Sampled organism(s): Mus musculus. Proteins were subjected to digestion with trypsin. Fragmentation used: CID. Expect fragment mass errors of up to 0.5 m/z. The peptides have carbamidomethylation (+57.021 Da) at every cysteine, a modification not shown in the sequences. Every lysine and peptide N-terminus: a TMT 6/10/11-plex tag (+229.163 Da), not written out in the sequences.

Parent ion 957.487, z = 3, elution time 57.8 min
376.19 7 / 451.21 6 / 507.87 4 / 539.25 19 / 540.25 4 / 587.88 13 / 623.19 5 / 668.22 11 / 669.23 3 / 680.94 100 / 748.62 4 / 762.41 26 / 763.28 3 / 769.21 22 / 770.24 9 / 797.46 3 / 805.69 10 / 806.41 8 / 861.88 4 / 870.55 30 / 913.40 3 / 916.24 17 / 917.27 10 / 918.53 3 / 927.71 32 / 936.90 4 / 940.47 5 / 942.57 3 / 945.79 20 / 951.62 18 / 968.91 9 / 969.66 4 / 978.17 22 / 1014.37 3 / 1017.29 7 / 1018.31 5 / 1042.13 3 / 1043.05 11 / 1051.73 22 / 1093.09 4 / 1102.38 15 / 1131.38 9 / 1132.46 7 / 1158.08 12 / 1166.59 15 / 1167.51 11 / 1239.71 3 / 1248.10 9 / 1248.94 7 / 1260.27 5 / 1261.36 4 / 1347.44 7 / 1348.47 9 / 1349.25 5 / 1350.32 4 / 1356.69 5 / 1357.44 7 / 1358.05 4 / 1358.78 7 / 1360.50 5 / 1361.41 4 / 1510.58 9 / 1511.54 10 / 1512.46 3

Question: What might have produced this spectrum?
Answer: KGQELCADYSENTFTEYK
How sure: firm

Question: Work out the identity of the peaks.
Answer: 376.19 -> y1, 539.25 -> y2, 668.22 -> y3, 769.21 -> y4, 916.24 -> y5, 1017.29 -> y6, 1131.38 -> y7, 1347.44 -> y9, 1510.58 -> y10, 451.21 -> b4++, 1014.37 -> b5, 507.87 -> b5++, 587.88 -> b6++, 623.19 -> b7++, 1360.50 -> b8, 680.94 -> b8++, 762.41 -> b9++, 805.69 -> b10++, 870.55 -> b11++, 927.71 -> b12++, 978.17 -> b13++, 1051.73 -> b14++, 1102.38 -> b15++, 1166.59 -> b16++, 1248.10 -> b17++, 968.91 -> b13-H2O++, 951.62 -> p-H2O+++, 540.25 -> y2 M+1, 669.23 -> y3 M+1, 770.24 -> y4 M+1, 917.27 -> y5 M+1, 1018.31 -> y6 M+1, 1132.46 -> y7 M+1, 1361.41 -> b8 M+1, 1511.54 -> y10 M+1